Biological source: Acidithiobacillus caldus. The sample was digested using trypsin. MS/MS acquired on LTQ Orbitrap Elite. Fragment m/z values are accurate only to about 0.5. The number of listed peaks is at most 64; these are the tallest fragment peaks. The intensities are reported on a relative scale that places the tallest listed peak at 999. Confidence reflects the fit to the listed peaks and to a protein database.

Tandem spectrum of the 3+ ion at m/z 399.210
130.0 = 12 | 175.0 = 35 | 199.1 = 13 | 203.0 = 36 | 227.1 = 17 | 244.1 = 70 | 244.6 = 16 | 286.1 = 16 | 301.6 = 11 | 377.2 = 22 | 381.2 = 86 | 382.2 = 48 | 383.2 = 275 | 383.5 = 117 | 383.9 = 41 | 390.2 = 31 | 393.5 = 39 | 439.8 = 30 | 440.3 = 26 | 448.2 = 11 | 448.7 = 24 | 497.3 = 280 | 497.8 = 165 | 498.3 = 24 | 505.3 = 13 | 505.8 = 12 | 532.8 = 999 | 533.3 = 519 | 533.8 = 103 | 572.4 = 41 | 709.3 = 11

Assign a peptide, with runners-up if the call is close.
MADYLDALRK
Match probability: 99%

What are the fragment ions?
  175.0 a2
  203.0 b2
  244.1 y4²⁺
  393.5 precursor-H2O³⁺
  439.8 y7²⁺
  497.3 y8²⁺
  532.8 y9²⁺
  709.3 b6